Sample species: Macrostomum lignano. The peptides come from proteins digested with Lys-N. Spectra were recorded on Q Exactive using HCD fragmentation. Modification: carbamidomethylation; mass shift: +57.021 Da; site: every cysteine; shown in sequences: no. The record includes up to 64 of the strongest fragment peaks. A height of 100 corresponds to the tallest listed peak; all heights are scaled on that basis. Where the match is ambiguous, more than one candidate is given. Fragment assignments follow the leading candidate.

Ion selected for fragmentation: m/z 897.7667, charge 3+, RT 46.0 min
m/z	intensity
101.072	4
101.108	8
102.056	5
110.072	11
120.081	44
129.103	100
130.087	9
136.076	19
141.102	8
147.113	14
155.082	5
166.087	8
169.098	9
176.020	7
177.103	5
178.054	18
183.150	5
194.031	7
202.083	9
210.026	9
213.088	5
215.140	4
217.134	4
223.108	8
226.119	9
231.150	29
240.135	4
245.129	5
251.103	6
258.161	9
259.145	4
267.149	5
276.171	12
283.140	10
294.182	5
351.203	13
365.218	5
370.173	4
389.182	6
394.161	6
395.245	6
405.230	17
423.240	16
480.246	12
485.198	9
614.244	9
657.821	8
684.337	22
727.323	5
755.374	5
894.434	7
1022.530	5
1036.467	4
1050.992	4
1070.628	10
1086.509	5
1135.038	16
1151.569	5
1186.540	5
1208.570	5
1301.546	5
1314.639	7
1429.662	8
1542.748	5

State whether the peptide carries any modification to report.
Nope.

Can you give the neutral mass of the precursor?
The value is 2690.278 Da, the product of (m/z − 1.00728) and 3.

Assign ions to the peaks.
{"y1": 147.113, "y2": 294.182, "y3": 351.203, "y4": 480.246, "y9": 1022.530, "y10": 1151.569, "y11": 1314.639, "y11^2+": 657.821, "y12": 1429.662, "y13": 1542.748, "y18^2+": 1050.992, "y19^2+": 1086.509, "y20^2+": 1135.038, "y21^2+": 1208.570, "b2": 276.171, "b3": 423.240, "b9": 1036.467, "y1-H2O": 129.103, "y1-NH3": 130.087, "b2-H2O": 258.161, "b2-NH3": 259.145, "b3-H2O": 405.230, "a1": 101.108, "a3": 395.245, "PAN internal": 283.140, "PANS internal": 370.173, "PANSD internal": 485.198, "PANSDE internal": 614.244, "imm E": 102.056, "imm F": 120.081, "imm Y": 136.076}

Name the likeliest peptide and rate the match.
KFFPANSDEIIDYEGDRTLEGFK [probable]

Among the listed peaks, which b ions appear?
b2, b3 and b9.

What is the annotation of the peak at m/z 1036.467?
m/z 1036.467 corresponds to b9, i.e. the first 9 residues (KFFPANSDE), charge 1+.

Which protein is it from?
Protein disulfide-isomerase (A0A1I8HRX2), residues 445 to 467 (shared; other genes: 1).

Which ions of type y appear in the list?
y1, y2, y3, y4, y9, y10, y11, y12, y13, y18, y19, y20 and y21.